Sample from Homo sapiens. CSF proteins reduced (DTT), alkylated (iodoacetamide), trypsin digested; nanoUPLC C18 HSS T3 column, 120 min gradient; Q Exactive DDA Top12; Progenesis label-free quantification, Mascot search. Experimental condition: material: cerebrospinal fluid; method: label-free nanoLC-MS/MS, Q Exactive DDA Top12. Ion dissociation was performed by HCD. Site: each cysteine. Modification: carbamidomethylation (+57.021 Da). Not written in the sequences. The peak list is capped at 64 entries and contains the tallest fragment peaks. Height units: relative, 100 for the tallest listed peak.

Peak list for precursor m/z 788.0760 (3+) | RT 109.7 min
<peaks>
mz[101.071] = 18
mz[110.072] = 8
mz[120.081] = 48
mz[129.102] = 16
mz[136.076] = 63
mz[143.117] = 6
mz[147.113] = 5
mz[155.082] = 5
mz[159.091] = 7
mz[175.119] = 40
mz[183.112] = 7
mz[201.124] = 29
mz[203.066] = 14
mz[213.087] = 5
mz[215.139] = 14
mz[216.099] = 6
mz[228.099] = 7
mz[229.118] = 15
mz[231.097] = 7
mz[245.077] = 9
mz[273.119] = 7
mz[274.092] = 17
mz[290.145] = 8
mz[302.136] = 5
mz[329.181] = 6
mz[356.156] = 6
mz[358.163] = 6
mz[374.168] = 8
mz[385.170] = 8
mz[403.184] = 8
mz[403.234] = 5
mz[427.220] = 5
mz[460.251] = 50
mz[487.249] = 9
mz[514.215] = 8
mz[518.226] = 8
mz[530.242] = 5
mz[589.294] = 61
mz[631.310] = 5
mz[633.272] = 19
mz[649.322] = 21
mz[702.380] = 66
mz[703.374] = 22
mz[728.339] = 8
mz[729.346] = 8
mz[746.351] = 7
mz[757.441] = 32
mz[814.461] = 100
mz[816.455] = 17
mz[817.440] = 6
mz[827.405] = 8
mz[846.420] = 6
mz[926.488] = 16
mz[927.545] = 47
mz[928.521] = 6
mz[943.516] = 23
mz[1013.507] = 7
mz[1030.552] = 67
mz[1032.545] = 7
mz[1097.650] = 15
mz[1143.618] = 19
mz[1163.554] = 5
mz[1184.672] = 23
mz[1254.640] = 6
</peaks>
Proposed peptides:
1) SDVTETLVSGTQLSQLIEGLDR isolated at M+1, fairly high, 90%
PTMs: none | Explained intensity: 51% | Bond coverage: 14 of 21 | Protein: Neogenin (NEO1, Q92859) | Stretches of unproven order: S1-D2, E5-T6, V8-Q12, Q15-L16
Fragment annotation: y1 +R at 175.119, y2 +D at 290.145, y3 +L at 403.234, y4 +G at 460.251, y5 +E at 589.294, y6 +I at 702.380, y8 +QL at 943.516, y9 +S at 1030.552, y10 +L at 1143.618, b2 +SD at 203.066, b3 +V at 302.136, b4 +T at 403.184, b6 +ET at 633.272, b7 +L at 746.351, y2-NH3 at 273.119, y8-NH3 at 926.488, b4-H2O at 385.170, b5-H2O at 514.215, b7-H2O at 728.339, b8-H2O at 827.405, internal VT-H2O at 183.112, internal VT at 201.124, internal TE-H2O at 213.087, internal TL at 215.139, internal SQ at 216.099, internal LD at 229.118, internal TE at 231.097, internal QLS at 329.181, internal SGTQ at 374.168, imm Q at 101.071, b7-H2O+i at 729.346